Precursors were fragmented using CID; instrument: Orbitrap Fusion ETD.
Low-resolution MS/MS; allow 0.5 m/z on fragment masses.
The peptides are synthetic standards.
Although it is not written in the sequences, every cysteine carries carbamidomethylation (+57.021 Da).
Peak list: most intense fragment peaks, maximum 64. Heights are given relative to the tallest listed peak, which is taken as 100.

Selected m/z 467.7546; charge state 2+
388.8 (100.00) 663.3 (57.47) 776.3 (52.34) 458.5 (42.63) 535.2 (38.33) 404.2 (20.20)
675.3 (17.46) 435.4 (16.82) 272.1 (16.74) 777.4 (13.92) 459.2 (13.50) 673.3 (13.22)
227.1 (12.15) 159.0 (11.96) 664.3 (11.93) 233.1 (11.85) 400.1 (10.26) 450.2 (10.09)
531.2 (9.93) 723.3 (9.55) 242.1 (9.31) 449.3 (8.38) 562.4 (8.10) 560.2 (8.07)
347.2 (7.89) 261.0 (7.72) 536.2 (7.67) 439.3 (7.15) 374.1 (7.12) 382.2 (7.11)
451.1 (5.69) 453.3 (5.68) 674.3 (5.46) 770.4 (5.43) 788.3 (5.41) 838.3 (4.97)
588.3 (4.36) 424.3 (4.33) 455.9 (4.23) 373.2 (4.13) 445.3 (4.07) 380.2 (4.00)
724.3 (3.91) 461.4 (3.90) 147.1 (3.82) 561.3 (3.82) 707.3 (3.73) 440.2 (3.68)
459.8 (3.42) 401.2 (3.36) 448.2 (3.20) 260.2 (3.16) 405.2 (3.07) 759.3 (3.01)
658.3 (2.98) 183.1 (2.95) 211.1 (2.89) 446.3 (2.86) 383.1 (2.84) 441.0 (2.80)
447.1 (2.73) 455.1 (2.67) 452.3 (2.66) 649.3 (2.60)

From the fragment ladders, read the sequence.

Precursor record: m/z 467.7546 | charge 2+ | neutral mass 933.495 Da.

y ladder, read from the C-terminal end, beginning with water plus a proton (19.018):
y1 147.1: +128.1 = K/Q
y2 260.2: +113.1 = L/I
y3 347.2: +87.0 = S
y4 404.2: +57.0 = G
y5 535.2: +131.0 = M
y6 663.3: +128.1 = K/Q
y7 776.3: +113.0 = L/I
Spacing between the final y ion and MH+: 158.2 = perhaps A + S, or G + T (order unknown)

b ladder, read from the N-terminal end, beginning with a proton (1.007):
b2 159.0: +158.0 = perhaps A + S, or G + T (order unknown)
b3 272.1: +113.1 = L/I
b4 400.1: +128.0 = K/Q
b5 531.2: +131.1 = M
b6 588.3: +57.1 = G
b7 675.3: +87.0 = S
b8 788.3: +113.0 = L/I
Delta (MH+ - H2O - last b): 128.2 = K/Q

These steps get as far as {158.0}L(K/Q)MGSL(K/Q), leaving the gaps open. Each L may be isoleucine.

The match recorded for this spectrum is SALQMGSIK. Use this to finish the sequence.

SA accounts for the 158.0 gap (calc. 158.069).
The whole peptide comes to 933.495 Da, against 933.495 measured.

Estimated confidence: confident
Peaks accounted for: 147.1 is y1, 159.0 is b2, 242.1 is y2-H2O, 260.2 is y2, 272.1 is b3, 347.2 is y3, 382.2 is b4-H2O, 388.8 is y7++, 400.1 is b4, 401.2 is b4 M+1, 404.2 is y4, 405.2 is y4 M+1, 458.5 is prec-H2O++, 531.2 is b5, 535.2 is y5, 536.2 is y5 M+1, 560.2 is a6, 588.3 is b6, 658.3 is b7-NH3, 663.3 is y6, 664.3 is y6 M+1, 675.3 is b7, 770.4 is b8-H2O, 776.3 is y7, 777.4 is y7 M+1, 788.3 is b8